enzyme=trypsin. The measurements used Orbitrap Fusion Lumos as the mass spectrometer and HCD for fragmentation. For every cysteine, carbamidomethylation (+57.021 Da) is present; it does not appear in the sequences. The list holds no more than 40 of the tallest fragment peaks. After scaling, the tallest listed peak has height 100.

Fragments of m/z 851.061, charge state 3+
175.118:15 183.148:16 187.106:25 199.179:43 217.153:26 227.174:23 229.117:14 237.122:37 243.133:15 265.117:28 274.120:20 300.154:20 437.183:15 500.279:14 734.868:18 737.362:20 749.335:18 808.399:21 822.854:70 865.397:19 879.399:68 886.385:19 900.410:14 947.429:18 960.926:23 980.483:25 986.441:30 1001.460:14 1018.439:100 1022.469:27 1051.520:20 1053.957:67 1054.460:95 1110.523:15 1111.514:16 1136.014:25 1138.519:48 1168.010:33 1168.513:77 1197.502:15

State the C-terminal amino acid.
It is valine (V).

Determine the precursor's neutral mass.
From (m/z − 1.00728) × 3 we get 2550.161 Da.

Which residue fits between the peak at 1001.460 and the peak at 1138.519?
The gap equals 137.059 and corresponds to histidine (H), which has a residue mass of 137.059.

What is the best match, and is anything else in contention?
TYLNGDHVTHPDFM(+15.99)LYDALDVV - almost certain, 98%

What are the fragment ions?
1018.439 b17 2+ | 1054.460 b18 2+ isotope | 1168.513 b20 2+ isotope | 822.854 b14 2+ | 879.399 b15 2+ | 1053.957 b18 2+ | 1138.519 b10 | 237.122 a2 | 1168.010 b20 2+ | 265.117 b2 | 217.153 y2 | 960.926 b16 2+ | 300.154 int. DAL | 749.335 b13 2+ | 1110.523 a10 | 1001.460 b9 | 900.410 b8 | 229.117 int. LD

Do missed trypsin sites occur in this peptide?
The peptide contains none.

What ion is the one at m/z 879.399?
Peak at m/z 879.399, assigned b15 2+: the first 15 residues (TYLNGDHVTHPDFML), charge 2+.